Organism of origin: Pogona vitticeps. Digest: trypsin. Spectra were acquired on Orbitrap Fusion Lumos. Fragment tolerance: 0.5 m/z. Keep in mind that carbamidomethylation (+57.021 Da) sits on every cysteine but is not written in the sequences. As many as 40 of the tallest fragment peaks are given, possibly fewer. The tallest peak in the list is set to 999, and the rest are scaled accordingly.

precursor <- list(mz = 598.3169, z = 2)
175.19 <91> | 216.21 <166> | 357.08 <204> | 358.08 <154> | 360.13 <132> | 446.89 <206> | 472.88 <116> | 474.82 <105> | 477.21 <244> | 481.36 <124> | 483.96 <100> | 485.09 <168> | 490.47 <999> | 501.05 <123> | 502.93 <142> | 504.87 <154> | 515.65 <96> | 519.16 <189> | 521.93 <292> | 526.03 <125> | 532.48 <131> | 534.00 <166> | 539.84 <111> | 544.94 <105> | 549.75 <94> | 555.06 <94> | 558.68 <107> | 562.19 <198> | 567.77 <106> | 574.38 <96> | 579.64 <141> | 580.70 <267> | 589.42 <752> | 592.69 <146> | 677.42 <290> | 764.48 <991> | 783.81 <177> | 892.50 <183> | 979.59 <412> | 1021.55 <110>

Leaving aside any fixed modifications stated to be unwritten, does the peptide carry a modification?
No, none to report.

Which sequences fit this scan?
{"SESKSSISSKR": 0.99}

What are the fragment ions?
490.47 (y9 2+); 764.48 (y7); 589.42 (precursor-H2O 2+); 979.59 (y9); 677.42 (y6); 477.21 (y4); 446.89 (y8 2+); 519.16 (b5); 892.50 (y8); 1021.55 (b10); 555.06 (y10 2+); 175.19 (y1)